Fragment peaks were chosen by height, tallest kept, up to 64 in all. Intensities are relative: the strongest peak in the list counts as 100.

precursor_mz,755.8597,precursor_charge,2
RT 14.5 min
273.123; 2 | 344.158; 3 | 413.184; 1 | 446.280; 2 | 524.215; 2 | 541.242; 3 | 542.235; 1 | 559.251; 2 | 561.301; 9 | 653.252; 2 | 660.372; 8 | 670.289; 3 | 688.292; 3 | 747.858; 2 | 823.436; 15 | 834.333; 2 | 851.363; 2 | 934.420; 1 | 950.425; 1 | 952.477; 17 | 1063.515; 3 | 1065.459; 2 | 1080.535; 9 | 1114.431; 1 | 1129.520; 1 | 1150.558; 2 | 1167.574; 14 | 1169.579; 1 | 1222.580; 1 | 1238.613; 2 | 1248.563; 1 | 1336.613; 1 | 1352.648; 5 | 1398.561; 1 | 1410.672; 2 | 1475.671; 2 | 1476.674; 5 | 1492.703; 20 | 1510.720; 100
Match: TGNASQEYVDTAVR, probability 0.99
Formula: C62H99N19O25 | Theoretical neutral mass: 1509.7059 Da | Share of listed intensity explained: 83% | Backbone bonds with an ion: 10 of 13
Peak labels:
273.123	b3
344.158	b4
413.184	b5-18
446.280	y4
541.242	b6-18
542.235	b6-17
559.251	b6
561.301	y5
660.372	y6
670.289	b7-18
688.292	b7
823.436	y7
834.333	b8-17
851.363	b8
950.425	b9
952.477	y8
1063.515	y9-17
1065.459	b10
1080.535	y9
1150.558	y10-17
1167.574	y10
1238.613	y11
1336.613	b13
1352.648	y12
1510.720	prec

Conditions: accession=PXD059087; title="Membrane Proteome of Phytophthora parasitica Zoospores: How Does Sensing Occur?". Species of origin: Phytophthora nicotianae. The sample: material: zoospore flagella membrane fraction; time: zoospore stage; medium: V8 liquid medium, then 2% water agar for 7 days, zoospores released in water; extract: membrane-enriched (Mem-PER), SDS-PAGE gel band in-gel tryptic digest. Protein cleavage by trypsin. Instrument = timsTOF Pro.